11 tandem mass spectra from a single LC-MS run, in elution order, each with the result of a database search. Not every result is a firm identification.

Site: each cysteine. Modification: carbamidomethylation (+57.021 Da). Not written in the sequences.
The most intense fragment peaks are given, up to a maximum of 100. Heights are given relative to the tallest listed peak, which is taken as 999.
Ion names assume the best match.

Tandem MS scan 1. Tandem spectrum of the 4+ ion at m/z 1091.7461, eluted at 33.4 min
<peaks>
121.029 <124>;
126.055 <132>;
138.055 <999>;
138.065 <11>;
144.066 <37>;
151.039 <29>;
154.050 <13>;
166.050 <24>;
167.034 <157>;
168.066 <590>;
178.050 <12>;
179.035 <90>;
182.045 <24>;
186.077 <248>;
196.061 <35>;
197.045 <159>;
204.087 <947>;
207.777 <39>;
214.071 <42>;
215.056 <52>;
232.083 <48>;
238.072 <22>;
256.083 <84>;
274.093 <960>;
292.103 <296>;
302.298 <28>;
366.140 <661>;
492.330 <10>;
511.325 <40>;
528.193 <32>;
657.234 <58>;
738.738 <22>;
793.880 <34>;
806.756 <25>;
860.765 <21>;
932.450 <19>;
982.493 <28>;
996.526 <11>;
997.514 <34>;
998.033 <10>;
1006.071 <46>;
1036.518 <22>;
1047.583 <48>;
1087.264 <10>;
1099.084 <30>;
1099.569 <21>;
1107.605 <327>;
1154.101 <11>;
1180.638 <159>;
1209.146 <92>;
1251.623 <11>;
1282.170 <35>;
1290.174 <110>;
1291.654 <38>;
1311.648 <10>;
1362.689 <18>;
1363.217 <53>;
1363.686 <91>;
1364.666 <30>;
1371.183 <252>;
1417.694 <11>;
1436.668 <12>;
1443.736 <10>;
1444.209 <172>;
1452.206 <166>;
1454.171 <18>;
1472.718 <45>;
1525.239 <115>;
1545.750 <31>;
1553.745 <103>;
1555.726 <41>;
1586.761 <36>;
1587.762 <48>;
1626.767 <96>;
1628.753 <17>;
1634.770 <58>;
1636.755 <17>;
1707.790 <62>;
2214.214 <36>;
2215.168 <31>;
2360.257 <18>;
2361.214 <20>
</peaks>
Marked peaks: none made
Leading candidate: unidentified

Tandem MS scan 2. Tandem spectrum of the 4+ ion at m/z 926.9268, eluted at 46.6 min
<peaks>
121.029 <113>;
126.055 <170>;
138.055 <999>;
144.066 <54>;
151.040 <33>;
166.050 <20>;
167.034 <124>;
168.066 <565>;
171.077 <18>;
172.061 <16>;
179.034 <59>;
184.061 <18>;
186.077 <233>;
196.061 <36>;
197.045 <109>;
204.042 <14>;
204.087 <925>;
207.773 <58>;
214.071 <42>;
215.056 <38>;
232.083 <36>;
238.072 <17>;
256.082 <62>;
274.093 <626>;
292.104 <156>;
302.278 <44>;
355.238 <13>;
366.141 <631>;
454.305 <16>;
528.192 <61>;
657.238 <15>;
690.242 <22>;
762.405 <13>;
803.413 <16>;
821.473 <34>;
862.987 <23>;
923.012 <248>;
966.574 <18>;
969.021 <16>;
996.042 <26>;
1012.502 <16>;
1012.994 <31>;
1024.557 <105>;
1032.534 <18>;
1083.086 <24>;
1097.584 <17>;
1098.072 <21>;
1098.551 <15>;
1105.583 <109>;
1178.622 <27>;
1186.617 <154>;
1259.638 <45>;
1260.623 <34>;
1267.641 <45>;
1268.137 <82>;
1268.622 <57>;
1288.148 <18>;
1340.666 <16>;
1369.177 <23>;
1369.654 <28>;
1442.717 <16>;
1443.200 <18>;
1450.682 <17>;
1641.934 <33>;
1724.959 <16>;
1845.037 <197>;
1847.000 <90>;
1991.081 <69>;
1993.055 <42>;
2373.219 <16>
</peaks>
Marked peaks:
  355.238 b3
  454.305 b4
  966.574 b8
  138.055 ox HexNAc fragment
  144.066 ox HexNAc fragment
  168.066 ox HexNAc-2H2O
  186.077 ox HexNAc-H2O
  204.087 ox HexNAc
  366.141 ox HexHexNAc
  528.192 ox Hex2HexNAc
  821.473 Y0²⁺
  923.012 Y1²⁺
  996.042 Y1+Fuc²⁺
  1024.557 Y2²⁺
  1097.584 Y2+Fuc²⁺
  1105.583 Y3²⁺
  1186.617 Y4²⁺
  1267.641 Y5²⁺
  1641.934 Y0
  1845.037 Y1
  1991.081 Y1+Fuc
  1268.137 Y5²⁺ isotope
Leading candidate: LLQVVYLHSNNITK, glycosylated (about 2061 Da of glycan, composition uncertain), taking the precursor as the M+2 isotope peak, high

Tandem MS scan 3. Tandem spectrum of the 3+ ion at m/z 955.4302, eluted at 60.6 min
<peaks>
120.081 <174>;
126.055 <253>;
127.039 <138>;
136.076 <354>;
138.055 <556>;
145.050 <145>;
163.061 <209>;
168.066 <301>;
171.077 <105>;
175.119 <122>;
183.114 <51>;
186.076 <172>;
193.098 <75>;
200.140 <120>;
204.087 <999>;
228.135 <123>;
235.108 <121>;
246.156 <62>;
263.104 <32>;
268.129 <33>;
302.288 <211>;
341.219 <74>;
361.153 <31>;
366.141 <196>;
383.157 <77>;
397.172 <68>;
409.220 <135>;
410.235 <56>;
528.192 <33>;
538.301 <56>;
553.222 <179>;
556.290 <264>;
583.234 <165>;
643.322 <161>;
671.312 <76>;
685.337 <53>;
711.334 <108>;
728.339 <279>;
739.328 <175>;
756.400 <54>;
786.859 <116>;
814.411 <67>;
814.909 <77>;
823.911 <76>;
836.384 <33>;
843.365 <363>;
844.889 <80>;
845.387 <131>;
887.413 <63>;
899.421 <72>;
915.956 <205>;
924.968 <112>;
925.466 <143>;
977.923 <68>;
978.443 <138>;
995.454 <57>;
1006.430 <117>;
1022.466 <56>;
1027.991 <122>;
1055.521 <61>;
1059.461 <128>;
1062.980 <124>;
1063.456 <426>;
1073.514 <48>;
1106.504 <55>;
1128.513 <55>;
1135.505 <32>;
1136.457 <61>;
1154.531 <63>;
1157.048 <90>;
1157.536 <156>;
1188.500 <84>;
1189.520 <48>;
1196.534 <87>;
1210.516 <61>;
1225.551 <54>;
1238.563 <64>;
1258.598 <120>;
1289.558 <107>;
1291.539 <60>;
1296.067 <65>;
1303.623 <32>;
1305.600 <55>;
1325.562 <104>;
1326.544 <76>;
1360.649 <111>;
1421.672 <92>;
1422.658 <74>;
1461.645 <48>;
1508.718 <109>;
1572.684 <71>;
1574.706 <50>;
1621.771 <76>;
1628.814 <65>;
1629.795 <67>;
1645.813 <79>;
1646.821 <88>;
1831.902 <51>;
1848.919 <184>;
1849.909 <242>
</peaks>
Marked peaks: none made
Leading candidate: unidentified

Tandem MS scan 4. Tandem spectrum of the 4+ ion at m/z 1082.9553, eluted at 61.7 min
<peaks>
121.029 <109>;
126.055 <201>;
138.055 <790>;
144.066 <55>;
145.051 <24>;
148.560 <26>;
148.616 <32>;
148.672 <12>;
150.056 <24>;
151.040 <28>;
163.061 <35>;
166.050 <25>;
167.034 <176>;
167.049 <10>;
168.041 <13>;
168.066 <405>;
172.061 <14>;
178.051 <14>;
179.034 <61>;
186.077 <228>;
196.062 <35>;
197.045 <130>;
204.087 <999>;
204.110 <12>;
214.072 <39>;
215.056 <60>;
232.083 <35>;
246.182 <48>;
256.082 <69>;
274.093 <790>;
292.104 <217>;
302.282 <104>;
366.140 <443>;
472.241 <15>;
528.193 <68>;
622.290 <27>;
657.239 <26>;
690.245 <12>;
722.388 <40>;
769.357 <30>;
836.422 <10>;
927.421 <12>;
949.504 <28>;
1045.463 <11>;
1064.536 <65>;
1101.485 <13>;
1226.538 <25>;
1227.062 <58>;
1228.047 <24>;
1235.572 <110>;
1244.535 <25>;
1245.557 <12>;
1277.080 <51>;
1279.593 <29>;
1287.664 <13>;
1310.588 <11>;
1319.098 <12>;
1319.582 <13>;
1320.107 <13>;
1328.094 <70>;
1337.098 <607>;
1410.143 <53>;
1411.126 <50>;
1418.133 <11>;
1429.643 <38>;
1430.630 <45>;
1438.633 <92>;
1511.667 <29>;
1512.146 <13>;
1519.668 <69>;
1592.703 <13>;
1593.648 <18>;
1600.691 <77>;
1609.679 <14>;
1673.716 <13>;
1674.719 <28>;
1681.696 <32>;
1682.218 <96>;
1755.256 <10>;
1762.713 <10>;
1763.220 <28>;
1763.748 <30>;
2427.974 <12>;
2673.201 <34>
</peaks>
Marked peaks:
  246.182 y2
  622.290 y5
  769.357 y6
  927.421 y8
  472.241 b5
  722.388 b7
  836.422 b8
  949.504 b9
  1064.536 b10
  1429.643 b13
  138.055 ox HexNAc fragment
  144.066 ox HexNAc fragment
  168.066 ox HexNAc-2H2O
  186.077 ox HexNAc-H2O
  204.087 ox HexNAc
  274.093 ox NeuAc-H2O
  292.104 ox NeuAc
  366.140 ox HexHexNAc
  528.193 ox Hex2HexNAc
  657.239 ox HexHexNAcNeuAc
  1235.572 Y0²⁺
  1337.098 Y1²⁺
  1410.143 Y1+Fuc²⁺
  1438.633 Y2²⁺
  1511.667 Y2+Fuc²⁺
  1519.668 Y3²⁺
  1600.691 Y4²⁺
  1681.696 Y5²⁺
  2673.201 Y1
Leading candidate: DGSIVIHNLDYSDN[Glycan:HexNAc3Hex5Fuc1NeuAc1]GTFTCDVK at M+2, high
Elemental formula: C176H276N32O91S; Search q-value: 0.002

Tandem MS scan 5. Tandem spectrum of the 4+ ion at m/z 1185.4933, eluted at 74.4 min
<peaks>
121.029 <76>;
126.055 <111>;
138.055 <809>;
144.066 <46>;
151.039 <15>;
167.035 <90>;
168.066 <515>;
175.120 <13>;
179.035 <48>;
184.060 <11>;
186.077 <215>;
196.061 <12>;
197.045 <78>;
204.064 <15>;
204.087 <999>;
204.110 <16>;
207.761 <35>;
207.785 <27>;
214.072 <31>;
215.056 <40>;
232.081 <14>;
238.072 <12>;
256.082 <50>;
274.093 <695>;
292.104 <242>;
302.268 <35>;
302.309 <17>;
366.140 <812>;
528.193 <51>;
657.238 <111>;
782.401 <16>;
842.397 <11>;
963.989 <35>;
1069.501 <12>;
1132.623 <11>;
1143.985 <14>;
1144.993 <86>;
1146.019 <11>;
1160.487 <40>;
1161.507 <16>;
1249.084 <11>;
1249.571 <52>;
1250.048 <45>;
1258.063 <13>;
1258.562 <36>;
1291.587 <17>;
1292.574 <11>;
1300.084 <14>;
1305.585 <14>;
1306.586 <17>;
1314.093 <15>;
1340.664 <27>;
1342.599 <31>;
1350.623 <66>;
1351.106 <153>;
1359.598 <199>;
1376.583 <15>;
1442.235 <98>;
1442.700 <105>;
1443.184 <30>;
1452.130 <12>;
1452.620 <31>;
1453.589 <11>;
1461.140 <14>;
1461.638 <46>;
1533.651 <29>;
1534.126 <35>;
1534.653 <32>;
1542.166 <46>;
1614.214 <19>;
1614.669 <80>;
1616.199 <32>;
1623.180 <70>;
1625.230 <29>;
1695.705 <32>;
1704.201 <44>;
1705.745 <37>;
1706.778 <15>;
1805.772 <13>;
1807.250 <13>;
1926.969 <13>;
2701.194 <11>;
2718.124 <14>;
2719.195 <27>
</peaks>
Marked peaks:
  175.120 y1
  1160.487 y9
  1376.583 y11
  782.401 b6
  138.055 ox HexNAc fragment
  144.066 ox HexNAc fragment
  168.066 ox HexNAc-2H2O
  186.077 ox HexNAc-H2O
  204.087 ox HexNAc
  366.140 ox HexHexNAc
  528.193 ox Hex2HexNAc
  1258.063 Y0²⁺
  1359.598 Y1²⁺
  1461.140 Y2²⁺
  1542.166 Y3²⁺
  1623.180 Y4²⁺
  1704.201 Y5²⁺
  1258.562 Y0²⁺ isotope
  1461.638 Y2²⁺ isotope
Leading candidate: QQQHLFGSNVTDCSGNFCLFR with an N-glycan of about 2223 Da, composition not settled, taking the precursor as the M+1 isotope peak, high

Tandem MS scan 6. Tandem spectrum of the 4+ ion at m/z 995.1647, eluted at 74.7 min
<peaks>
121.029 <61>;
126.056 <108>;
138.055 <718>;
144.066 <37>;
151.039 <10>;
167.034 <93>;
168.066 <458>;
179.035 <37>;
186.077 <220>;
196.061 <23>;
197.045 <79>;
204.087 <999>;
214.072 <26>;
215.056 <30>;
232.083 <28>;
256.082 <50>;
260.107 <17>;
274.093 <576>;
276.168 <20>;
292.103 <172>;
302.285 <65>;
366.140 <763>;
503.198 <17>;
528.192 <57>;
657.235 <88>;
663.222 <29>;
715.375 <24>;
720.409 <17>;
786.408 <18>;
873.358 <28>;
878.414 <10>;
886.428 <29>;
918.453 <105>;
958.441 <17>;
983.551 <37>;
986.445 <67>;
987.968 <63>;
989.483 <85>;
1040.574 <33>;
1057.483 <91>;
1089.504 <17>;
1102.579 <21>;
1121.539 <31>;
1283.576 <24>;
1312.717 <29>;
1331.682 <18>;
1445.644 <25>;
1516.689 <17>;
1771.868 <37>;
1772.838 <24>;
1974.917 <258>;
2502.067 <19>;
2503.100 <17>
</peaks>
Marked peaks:
  276.168 y2
  715.375 y6
  786.408 y7
  260.107 b2
  503.198 b4
  663.222 b5
  873.358 b7
  986.445 b8
  1057.483 b9
  138.055 ox HexNAc fragment
  144.066 ox HexNAc fragment
  168.066 ox HexNAc-2H2O
  186.077 ox HexNAc-H2O
  204.087 ox HexNAc
  274.093 ox NeuAc-H2O
  292.103 ox NeuAc
  366.140 ox HexHexNAc
  528.192 ox Hex2HexNAc
  657.235 ox HexHexNAcNeuAc
  886.428 Y0²⁺
  987.968 Y1²⁺
  1089.504 Y2²⁺
  1771.868 Y0
  1974.917 Y1
Leading candidate: VCQDCPLLAPLN[Glycan:HexNAc4Hex5NeuAc2]DTR at M+1, high
Elemental formula: C157H258N28O86S2; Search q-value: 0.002

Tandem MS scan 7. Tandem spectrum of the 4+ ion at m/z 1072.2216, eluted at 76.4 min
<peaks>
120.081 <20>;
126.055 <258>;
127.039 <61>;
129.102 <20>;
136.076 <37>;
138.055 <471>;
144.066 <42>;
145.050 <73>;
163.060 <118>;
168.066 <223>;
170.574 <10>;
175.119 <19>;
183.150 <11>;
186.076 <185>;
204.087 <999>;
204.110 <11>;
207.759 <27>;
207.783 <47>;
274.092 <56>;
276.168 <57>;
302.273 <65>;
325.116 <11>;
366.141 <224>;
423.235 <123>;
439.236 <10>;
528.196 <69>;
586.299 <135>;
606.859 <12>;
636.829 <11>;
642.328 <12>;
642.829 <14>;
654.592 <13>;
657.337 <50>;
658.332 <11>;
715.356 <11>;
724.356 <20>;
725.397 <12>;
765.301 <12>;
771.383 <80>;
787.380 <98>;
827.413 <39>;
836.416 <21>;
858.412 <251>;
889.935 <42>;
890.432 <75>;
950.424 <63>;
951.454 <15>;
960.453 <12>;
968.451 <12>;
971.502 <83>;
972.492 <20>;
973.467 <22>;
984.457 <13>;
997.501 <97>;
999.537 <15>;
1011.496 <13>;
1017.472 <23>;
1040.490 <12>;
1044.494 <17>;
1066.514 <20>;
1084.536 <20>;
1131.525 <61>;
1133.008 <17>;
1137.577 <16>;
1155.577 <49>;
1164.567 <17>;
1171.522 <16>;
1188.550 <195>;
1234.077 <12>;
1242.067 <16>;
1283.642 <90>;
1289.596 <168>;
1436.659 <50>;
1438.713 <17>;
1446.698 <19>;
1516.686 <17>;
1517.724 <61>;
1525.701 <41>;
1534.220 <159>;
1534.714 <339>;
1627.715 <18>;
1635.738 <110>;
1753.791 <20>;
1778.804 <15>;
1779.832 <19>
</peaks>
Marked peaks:
  175.119 y1
  423.235 y3
  657.337 y5
  771.383 y6
  858.412 y7
  971.502 y8
  1131.525 y9
  1188.550 y10
  1289.596 y11
  1436.659 y12
  276.168 b2
  439.236 b3
  586.299 b4
  787.380 b7
  997.501 b9
  1084.536 b10
  1155.577 b11
  1283.642 b12
  642.328 b12²⁺
  1446.698 b13
  1517.724 b14
  889.935 b16²⁺
  1171.522 y10-NH3
  1137.577 b11-H2O
  715.356 b13-NH3²⁺
  960.453 b18-NH3²⁺
  138.055 ox HexNAc fragment
  144.066 ox HexNAc fragment
  168.066 ox HexNAc-2H2O
  186.076 ox HexNAc-H2O
  204.087 ox HexNAc
  366.141 ox HexHexNAc
  528.196 ox Hex2HexNAc
  1534.220 Y0²⁺
  1635.738 Y1²⁺
  120.081 immonium F
  136.076 immonium Y
  642.829 b12²⁺ isotope
  890.432 b16²⁺ isotope
  1534.714 Y0²⁺ isotope
Leading candidate: KFYFGGSPISAQYAN[Glycan:HexNAc2Hex5]FTGCISNAYFTR at M+2, high
Elemental formula: C188H275N37O75S; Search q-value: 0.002

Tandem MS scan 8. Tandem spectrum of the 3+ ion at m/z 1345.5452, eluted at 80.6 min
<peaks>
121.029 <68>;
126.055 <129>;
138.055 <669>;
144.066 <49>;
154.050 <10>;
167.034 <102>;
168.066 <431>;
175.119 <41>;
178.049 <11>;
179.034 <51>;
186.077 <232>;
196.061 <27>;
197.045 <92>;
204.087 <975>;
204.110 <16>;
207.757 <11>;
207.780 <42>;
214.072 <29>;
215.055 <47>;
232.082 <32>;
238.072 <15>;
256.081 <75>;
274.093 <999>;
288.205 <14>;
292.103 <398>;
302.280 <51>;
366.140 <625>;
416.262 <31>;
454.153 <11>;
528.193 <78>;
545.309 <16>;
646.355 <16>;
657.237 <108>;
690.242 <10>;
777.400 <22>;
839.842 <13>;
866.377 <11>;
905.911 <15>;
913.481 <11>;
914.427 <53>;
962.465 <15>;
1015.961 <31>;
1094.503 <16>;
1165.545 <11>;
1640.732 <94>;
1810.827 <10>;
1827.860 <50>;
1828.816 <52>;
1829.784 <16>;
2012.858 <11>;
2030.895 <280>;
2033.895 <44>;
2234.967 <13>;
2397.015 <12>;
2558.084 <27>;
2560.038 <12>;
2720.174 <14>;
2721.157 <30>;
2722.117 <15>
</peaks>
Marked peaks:
  175.119 y1
  288.205 y2
  416.262 y3
  545.309 y4
  646.355 y5
  777.400 y6
  962.465 y8
  866.377 b8
  138.055 ox HexNAc fragment
  144.066 ox HexNAc fragment
  168.066 ox HexNAc-2H2O
  186.077 ox HexNAc-H2O
  204.087 ox HexNAc
  274.093 ox NeuAc-H2O
  292.103 ox NeuAc
  366.140 ox HexHexNAc
  528.193 ox Hex2HexNAc
  657.237 ox HexHexNAcNeuAc
  914.427 Y0²⁺
  1015.961 Y1²⁺
  1827.860 Y0
  2030.895 Y1
  2558.084 Y4
  2720.174 Y5
  2721.157 Y5 isotope
Leading candidate: GTFTDCALAN[Glycan:HexNAc4Hex5NeuAc2]MTEQIR at M+2, high
Elemental formula: C159H258N28O88S2; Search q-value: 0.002

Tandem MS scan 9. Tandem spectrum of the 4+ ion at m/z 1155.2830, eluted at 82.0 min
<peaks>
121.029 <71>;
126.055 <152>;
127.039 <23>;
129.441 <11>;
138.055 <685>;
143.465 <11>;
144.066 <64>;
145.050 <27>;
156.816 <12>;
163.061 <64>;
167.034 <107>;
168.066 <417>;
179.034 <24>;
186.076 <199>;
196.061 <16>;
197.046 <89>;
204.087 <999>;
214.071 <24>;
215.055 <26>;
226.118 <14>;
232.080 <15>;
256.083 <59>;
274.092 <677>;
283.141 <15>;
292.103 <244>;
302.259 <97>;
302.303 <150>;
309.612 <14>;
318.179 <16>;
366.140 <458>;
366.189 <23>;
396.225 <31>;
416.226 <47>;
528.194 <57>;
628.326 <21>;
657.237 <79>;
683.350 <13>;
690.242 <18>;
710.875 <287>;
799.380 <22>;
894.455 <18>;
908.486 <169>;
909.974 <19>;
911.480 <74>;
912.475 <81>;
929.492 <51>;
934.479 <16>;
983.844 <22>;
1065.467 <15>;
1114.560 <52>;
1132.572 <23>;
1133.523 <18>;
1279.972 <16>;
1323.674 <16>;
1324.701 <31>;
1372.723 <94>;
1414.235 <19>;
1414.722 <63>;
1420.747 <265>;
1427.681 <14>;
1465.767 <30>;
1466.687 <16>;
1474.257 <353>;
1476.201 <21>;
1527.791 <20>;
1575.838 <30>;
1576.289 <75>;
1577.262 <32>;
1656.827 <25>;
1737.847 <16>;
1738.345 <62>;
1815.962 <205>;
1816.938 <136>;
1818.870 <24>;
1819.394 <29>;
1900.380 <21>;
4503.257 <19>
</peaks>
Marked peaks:
  318.179 y3
  683.350 y6
  1323.674 y12
  1420.747 y13
  710.875 y13²⁺
  1815.962 y17
  908.486 y17²⁺
  628.326 b6
  929.492 b9
  1324.701 b13
  799.380 b8-NH3
  911.480 b9-H2O
  912.475 b9-NH3
  138.055 ox HexNAc fragment
  144.066 ox HexNAc fragment
  168.066 ox HexNAc-2H2O
  186.076 ox HexNAc-H2O
  204.087 ox HexNAc
  274.092 ox NeuAc-H2O
  292.103 ox NeuAc
  366.140 ox HexHexNAc
  528.194 ox Hex2HexNAc
  657.237 ox HexHexNAcNeuAc
  1372.723 Y0²⁺
  1474.257 Y1²⁺
  1656.827 Y3²⁺
  1737.847 Y4²⁺
  1818.870 Y5²⁺
  226.118 internal-PQ
  283.141 internal-PQG
  396.225 internal-IPQG
  1738.345 Y4²⁺ isotope
Leading candidate: IADTN[Glycan:HexNAc3Hex6NeuAc1]ITSIPQGLPPSLTELHLDGNK at M+1, high
Elemental formula: C191H314N36O94; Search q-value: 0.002

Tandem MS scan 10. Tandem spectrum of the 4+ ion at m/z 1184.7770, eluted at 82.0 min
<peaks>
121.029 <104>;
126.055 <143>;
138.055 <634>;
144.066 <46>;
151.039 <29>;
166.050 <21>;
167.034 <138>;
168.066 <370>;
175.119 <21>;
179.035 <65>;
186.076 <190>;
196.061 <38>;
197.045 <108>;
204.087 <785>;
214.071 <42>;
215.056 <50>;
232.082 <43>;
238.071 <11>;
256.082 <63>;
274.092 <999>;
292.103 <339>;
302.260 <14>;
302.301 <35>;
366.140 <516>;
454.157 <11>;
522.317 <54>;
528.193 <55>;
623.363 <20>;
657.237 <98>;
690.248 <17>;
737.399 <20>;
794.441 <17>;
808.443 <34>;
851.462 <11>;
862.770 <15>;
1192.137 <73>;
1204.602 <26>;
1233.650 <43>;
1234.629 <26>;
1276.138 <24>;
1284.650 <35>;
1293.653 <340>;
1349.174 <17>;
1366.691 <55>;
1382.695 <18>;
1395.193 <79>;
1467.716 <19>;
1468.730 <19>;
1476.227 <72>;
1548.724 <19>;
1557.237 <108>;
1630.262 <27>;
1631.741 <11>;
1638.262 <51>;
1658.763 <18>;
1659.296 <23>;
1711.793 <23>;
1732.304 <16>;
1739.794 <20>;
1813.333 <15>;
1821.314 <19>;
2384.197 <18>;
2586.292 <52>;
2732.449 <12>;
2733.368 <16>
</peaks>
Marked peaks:
  175.119 y1
  522.317 y4
  623.363 y5
  737.399 y6
  808.443 y7
  1204.602 b12
  138.055 ox HexNAc fragment
  144.066 ox HexNAc fragment
  168.066 ox HexNAc-2H2O
  186.076 ox HexNAc-H2O
  204.087 ox HexNAc
  274.092 ox NeuAc-H2O
  292.103 ox NeuAc
  366.140 ox HexHexNAc
  528.193 ox Hex2HexNAc
  657.237 ox HexHexNAcNeuAc
  862.770 Y1³⁺
  1192.137 Y0²⁺
  1293.653 Y1²⁺
  1366.691 Y1+Fuc²⁺
  1395.193 Y2²⁺
  1476.227 Y3²⁺
  1557.237 Y4²⁺
  1638.262 Y5²⁺
  2586.292 Y1
Leading candidate: LGLSFNSISAVDN[Glycan:HexNAc4Hex5Fuc1NeuAc2]GSLANTPHLR at M+2, high
Elemental formula: C193H313N37O99; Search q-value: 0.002

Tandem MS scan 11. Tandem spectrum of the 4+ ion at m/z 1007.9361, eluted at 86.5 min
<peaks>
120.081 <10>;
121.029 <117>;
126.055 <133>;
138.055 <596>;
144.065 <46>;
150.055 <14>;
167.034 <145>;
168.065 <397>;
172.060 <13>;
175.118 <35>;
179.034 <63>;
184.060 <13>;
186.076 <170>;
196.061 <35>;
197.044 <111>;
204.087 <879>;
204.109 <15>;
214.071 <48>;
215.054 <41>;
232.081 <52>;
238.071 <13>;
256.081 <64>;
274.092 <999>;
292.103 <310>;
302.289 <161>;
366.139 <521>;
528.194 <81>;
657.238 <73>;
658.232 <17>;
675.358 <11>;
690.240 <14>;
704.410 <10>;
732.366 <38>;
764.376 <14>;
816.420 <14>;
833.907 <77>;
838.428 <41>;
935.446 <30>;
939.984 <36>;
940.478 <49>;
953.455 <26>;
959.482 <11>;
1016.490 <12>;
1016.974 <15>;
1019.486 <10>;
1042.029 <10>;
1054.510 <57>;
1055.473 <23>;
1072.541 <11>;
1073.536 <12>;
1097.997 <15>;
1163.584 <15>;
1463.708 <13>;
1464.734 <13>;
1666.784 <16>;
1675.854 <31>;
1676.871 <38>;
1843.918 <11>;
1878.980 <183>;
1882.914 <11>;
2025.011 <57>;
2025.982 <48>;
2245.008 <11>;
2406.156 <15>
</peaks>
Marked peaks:
  175.118 y1
  675.358 y5
  838.428 y6
  953.455 y7
  1054.510 y8
  1463.708 y12
  732.366 y12²⁺
  935.446 y7-H2O
  138.055 ox HexNAc fragment
  144.065 ox HexNAc fragment
  168.065 ox HexNAc-2H2O
  186.076 ox HexNAc-H2O
  204.087 ox HexNAc
  274.092 ox NeuAc-H2O
  292.103 ox NeuAc
  366.139 ox HexHexNAc
  528.194 ox Hex2HexNAc
  657.238 ox HexHexNAcNeuAc
  939.984 Y1²⁺
  1675.854 Y0
  1878.980 Y1
  2025.011 Y1+Fuc
  2406.156 Y4
  940.478 Y1²⁺ isotope
  1676.871 Y0 isotope
Leading candidate: VLPVN[Glycan:HexNAc4Hex5Fuc1NeuAc2]VTDYCQLVR at M+2, high
Elemental formula: C164H268N26O87S; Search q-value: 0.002

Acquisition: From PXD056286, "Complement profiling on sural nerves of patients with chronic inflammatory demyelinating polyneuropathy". Sample origin: Homo sapiens. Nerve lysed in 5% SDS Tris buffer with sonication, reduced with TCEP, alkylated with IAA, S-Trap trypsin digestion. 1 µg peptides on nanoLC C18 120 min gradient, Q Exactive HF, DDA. Experimental condition: material: sural nerve. Digestion: trypsin. Fragmentation: HCD; instrument: Q Exactive HF.